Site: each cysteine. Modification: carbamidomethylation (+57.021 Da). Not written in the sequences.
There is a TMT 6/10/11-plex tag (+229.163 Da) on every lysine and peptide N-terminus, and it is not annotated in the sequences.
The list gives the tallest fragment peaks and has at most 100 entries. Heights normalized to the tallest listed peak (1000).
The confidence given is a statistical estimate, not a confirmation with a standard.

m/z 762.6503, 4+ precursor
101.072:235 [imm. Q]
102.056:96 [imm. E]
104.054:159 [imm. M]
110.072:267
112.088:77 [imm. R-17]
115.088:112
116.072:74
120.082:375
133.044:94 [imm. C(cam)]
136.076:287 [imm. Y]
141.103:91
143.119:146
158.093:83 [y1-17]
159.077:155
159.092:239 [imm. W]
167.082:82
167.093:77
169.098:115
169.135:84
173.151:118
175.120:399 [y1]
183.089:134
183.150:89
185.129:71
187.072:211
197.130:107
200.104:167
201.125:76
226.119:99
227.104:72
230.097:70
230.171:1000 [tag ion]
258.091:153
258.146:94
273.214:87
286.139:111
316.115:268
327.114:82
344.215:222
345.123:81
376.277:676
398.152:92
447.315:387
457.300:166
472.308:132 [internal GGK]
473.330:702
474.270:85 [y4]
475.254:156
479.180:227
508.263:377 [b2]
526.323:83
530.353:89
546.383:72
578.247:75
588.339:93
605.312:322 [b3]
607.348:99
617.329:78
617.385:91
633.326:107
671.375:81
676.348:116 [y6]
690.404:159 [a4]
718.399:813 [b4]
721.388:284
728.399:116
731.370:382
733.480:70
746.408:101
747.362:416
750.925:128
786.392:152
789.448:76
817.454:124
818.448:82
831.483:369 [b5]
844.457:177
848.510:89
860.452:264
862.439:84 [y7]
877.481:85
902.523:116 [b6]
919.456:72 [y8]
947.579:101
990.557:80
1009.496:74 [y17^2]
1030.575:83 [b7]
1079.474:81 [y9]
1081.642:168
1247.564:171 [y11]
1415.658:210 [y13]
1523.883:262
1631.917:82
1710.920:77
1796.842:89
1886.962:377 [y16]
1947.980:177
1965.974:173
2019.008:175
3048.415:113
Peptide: YDPLIAQMGGKPAPACGWAMGIER
Probability correct: 0.99
Modifications: only the fixed ones; Backbone bonds with an ion: 15 of 23; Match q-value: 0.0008; Measured neutral mass: 3046.572 Da; Order not shown by the fragments: Y1-D2, G9-K11, P12-A13, P14-A15, A19-M20, G21-E23

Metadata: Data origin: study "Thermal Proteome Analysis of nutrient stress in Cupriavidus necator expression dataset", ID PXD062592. Organism(s): Cupriavidus necator H16. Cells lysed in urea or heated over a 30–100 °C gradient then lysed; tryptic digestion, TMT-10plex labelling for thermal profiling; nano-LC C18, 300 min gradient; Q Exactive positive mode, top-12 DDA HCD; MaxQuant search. The sample: strain: H16; material: cells. The digesting enzyme was trypsin. The spectra were recorded on Q Exactive. The peak lists were processed by MaxQuant, which moves fragments of known charge to their 1+ m/z.